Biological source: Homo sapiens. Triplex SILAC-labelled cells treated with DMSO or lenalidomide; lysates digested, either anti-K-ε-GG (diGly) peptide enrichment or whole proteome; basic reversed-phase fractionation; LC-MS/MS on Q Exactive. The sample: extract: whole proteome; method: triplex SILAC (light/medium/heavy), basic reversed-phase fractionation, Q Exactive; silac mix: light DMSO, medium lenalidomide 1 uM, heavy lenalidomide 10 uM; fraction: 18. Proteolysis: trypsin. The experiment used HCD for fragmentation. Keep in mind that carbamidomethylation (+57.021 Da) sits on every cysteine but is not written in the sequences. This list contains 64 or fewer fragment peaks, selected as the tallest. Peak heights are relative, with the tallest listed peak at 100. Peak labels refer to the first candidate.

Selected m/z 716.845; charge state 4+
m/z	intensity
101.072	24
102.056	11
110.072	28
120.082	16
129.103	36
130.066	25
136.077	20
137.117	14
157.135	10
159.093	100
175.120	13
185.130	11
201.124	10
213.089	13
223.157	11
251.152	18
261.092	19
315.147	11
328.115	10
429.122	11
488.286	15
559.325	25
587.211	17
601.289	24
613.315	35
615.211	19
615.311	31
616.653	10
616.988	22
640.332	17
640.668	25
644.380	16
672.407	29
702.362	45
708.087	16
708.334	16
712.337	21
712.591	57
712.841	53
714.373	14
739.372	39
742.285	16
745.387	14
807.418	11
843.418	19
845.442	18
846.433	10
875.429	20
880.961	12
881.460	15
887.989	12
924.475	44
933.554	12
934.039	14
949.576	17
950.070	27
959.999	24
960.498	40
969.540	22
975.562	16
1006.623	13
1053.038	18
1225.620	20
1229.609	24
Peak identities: 175.120 y1 +R, 488.286 y4 +ELA, 559.325 y5 +A, 672.407 y6 +L, 702.362 y12 2+, 845.442 y15 2+ +SAK, 880.961 y16 2+ +A, 924.475 y17 2+ +S, 616.653 y17 3+, 959.999 y18 2+ +A, 640.332 y18 3+, 1053.038 y19 2+ +W, 615.211 b5-NH3, 742.285 b6-H2O, 101.072 a1, 712.337 p-H2O 4+, 712.591 p-NH3 4+, 102.056 imm. E, 159.093 imm. W, 616.988 y17 3+ M+1, 640.668 y18 3+ M+1, 712.841 p-NH3 4+ M+1, 881.460 y16 2+ M+1, 960.498 y18 2+ M+1
Candidate sequences:
- QSDDWQWASASAKSEEEEKLAELAR (0.90)
Formula: C122H186N34O46
Calculated mass: 2863.3260 Da
Share of listed intensity explained: 48%
Backbone bonds with an ion: 10 of 24
From protein: HAUS augmin-like complex subunit 7 (HAUS7, Q99871)
Measured neutral mass: 2863.351 Da